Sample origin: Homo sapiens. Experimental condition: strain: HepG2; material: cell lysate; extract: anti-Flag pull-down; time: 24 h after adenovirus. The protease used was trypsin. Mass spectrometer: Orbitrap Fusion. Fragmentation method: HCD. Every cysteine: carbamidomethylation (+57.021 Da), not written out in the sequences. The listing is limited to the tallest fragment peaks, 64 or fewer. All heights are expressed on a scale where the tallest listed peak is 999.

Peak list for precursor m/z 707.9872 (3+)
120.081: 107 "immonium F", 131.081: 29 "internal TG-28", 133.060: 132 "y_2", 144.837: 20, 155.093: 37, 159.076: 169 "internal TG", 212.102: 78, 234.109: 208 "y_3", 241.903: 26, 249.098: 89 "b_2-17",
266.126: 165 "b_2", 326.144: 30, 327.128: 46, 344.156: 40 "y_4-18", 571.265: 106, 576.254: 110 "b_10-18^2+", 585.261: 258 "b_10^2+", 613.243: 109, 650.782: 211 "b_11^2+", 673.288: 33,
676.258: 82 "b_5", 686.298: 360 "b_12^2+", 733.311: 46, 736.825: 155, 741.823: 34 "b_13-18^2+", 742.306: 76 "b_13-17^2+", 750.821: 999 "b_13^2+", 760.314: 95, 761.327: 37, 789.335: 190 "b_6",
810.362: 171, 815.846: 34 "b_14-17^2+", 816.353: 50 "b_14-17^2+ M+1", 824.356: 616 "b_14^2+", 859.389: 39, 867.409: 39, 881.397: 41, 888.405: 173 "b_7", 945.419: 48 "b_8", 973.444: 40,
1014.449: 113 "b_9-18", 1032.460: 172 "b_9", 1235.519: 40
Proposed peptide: HQCSYLVGSHMAEFLQTGG (99%)
Chemical formula: C91H136N26O29S2
Theoretical neutral mass: 2120.9408 Da
Error: -0.5 ppm
Share of listed intensity explained: 79%
Cleavages seen: 13 of 18
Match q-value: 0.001
Organism: Homo sapiens
Termini: one end was not made by the enzyme
Stretches of unproven order: H1-Q2, C3-Y5, L15-Q16